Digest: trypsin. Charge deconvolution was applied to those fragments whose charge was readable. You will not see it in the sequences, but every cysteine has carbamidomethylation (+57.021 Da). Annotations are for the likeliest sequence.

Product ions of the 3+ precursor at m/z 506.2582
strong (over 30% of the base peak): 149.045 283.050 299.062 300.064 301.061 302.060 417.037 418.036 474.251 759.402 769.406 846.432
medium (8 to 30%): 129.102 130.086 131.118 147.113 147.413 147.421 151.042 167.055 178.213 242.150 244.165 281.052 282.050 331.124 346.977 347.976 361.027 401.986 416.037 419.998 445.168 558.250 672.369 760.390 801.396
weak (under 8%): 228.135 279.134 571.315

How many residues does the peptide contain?
Peptide length = 14 residues.

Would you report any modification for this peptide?
None.

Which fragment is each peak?
y_1 = 147.113, y_5 = 571.315, y_6 = 672.369, y_7 = 759.402, y_8 = 846.432, b_2 = 228.135, b_5 = 558.250, y_1-18 = 129.102, y_1-17 = 130.086, int SDQ = 331.124, int NSDQ = 445.168

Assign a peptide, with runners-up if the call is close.
INSDQISSTTSHVK (confidence 99%)